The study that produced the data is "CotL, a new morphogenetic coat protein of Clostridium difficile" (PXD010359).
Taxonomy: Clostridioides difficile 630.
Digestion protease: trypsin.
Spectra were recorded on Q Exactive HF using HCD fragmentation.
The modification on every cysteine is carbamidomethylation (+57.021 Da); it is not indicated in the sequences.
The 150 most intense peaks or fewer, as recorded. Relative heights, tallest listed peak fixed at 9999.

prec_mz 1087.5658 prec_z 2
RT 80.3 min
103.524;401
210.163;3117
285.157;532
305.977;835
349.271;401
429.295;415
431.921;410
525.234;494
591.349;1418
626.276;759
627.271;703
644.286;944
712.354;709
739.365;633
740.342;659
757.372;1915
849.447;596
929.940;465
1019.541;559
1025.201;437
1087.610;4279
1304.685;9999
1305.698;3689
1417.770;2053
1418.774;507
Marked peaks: y5+ = 591.349 | y8+ = 849.447 | y10+ = 1019.541 | y13+ = 1304.685 | y14+ = 1417.770 | b6+ = 644.286 | b7+ = 757.372 | b6-H2O+ = 626.276 | b7-H2O+ = 739.365 | b7-NH3+ = 740.342 | internal GNI = 285.157 | y13+ isotope = 1305.698 | y14+ isotope = 1418.774
Possible peptides:
* ITEEGNIIPTSGIGNSPSFIK (very likely, 90%)
Modifications: none; Mass error: -4.4 ppm; Matched intensity: 66%; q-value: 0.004; Source protein: Succinyl-CoA:coenzyme A transferase (cat1, Q185L6); Species: Clostridioides difficile; Measured neutral mass: 2173.117 Da; Cleavage: one end was not made by the enzyme; Order not shown by the fragments: I1-N6, P9-S11, G12-I13, G14-S16, P17-K21